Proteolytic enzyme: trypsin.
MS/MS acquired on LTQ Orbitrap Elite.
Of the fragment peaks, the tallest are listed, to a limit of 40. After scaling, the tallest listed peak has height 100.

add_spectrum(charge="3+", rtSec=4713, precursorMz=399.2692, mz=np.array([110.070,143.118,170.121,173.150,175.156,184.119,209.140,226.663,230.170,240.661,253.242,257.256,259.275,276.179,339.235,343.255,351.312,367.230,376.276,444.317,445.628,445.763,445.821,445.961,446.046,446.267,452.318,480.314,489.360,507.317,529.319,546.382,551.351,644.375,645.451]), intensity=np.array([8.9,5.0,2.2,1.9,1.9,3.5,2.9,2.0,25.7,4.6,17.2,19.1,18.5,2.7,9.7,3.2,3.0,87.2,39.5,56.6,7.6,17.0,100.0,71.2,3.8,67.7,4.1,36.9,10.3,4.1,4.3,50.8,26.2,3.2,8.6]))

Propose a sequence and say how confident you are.
[TMT6plex]-HLAVGLK[TMT6plex] (0.99)

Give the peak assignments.
  376.276 y1
  489.360 y2
  546.382 y3
  645.451 y4
  367.230 b1
  184.119 b1^2+
  480.314 b2
  240.661 b2^2+
  551.351 b3
  276.179 b3^2+
  339.235 a1
  452.318 a2
  110.070 Imm-H
  230.170 intact tag

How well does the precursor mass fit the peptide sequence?
From the calculated m/z, 399.2691, an error of +0.3 ppm follows.

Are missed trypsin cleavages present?
Missed cleavages: none.

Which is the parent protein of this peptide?
Echinoderm microtubule-associated protein-like 6 (MGAL_10B049191, A0A8B6BJR3), residues 931 to 937.

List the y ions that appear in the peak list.
y1, y2, y3 and y4.